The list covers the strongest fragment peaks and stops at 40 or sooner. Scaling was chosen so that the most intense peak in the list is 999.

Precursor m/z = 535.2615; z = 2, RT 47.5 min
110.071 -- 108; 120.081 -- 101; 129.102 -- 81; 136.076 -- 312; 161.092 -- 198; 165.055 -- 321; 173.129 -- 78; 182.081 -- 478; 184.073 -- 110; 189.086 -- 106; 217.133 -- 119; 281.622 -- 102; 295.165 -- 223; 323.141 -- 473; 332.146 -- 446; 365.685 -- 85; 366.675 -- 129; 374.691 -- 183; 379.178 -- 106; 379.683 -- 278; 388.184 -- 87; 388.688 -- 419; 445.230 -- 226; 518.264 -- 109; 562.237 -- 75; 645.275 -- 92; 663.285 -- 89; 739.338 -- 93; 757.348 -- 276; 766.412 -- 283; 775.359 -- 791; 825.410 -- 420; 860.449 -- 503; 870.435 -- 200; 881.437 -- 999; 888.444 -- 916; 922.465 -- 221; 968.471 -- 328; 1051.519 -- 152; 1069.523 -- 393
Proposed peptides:
  TSDERVSIY	near certain, 99%
Monoisotopic mass: 1068.5088 Da
Cleavages seen: 5 of 8
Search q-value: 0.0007
Assignments: 182.081 [y1] | 295.165 [y2] | 766.412 [y6] | 881.437 [y7] | 968.471 [y8] | 189.086 [b2] | 775.359 [b7] | 388.184 [b7 2+] | 888.444 [b8] | 757.348 [b7-H2O] | 379.178 [b7-H2O 2+] | 870.435 [b8-H2O] | 161.092 [a2] | 860.449 [a8] | 1069.523 [p] | 136.076 [imm. Y]

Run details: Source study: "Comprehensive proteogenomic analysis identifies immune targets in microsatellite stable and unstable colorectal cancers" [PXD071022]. Sample source (organism): Homo sapiens. The sample: material: primary tumor tissue (rectum); clinical group: rectum adenocarcinoma; extract: HLA class I peptides (W6/32 immunoprecipitation). Enzyme field: none; sample not digested. Source instrument: Orbitrap Ascend.